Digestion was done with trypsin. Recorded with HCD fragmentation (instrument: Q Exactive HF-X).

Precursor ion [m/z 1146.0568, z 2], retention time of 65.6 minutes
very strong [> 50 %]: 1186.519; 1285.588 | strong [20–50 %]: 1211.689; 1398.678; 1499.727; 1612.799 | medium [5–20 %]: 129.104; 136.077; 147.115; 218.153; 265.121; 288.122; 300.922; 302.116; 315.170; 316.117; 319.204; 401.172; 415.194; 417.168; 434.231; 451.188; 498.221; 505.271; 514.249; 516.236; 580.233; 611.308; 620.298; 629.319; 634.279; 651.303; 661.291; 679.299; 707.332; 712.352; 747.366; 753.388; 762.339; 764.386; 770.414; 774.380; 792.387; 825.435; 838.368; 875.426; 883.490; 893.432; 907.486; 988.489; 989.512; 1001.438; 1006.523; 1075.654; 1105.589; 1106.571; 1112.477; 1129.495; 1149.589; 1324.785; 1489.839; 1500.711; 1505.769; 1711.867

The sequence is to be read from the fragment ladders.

In neutral form, the 2+ precursor at m/z 1146.0568 has a mass of 2290.099 Da.

From the C-terminus, the y series, with water plus one proton (19.018) as its origin:
y1 147.115: +128.097 = K
y2 218.153: +71.038 = A
y3 319.204: +101.051 = T
y4 434.231: +115.027 = D
y5 505.271: +71.040 = A
y6 620.298: +115.027 = D
y7 707.332: +87.034 = S
y8 838.368: +131.036 = M
y9 1001.438: +163.070 = Y
y10 1129.495: +128.057 = Q
y11 1186.519: +57.024 = G
y12 1285.588: +99.069 = V
y13 1398.678: +113.090 = L/I
y14 1499.727: +101.049 = T
y15 1612.799: +113.072 = L/I
y16 1711.867: +99.068 = V
Subtract the last y ion from the whole peptide (MH+): 579.24 = residues left unassigned

From the N-terminus, the b series, with one proton (1.007) as its origin:
b2 265.121: +264.114 = a gap that could be T + Y
b? 451.188: +186.067 = a gap that could be W, or A + D, or E + G
b? 580.233: +129.045 = E
b? 679.299: +99.066 = V
b? 792.387: +113.088 = L/I
b? 893.432: +101.045 = T
b? 1006.523: +113.091 = L/I
b? 1105.589: +99.066 = V

Result: (264.114 Da)(186.067 Da)EVLTLVGQYMSDADTAK, incomplete where a mass is shown. Read L as L or I.

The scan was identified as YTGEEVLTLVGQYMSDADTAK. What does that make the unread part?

264.114: YT, 264.111 by calculation
186.067: GE, 186.064 by calculation
Whole peptide: calculated 2290.067 Da, measured 2290.099.

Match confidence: secure
Interpreted peaks: [(147.115, "y_1+"), (218.153, "y_2+"), (319.204, "y_3+"), (434.231, "y_4+"), (505.271, "y_5+"), (620.298, "y_6+"), (707.332, "y_7+"), (838.368, "y_8+"), (1001.438, "y_9+"), (1129.495, "y_10+"), (1186.519, "y_11+"), (1285.588, "y_12+"), (1398.678, "y_13+"), (1499.727, "y_14+"), (1612.799, "y_15+"), (1711.867, "y_16+"), (265.121, "b_2+"), (451.188, "b_4+"), (580.233, "b_5+"), (679.299, "b_6+"), (792.387, "b_7+"), (893.432, "b_8+"), (1006.523, "b_9+"), (1105.589, "b_10+"), (129.104, "y_1-H2O+"), (1112.477, "y_10-NH3+"), (661.291, "b_6-H2O+"), (774.380, "b_7-H2O+"), (875.426, "b_8-H2O+"), (651.303, "a_6+"), (288.122, "int. TGE"), (316.117, "int. GEE"), (417.168, "int. TGEE"), (136.077, "Y immonium")]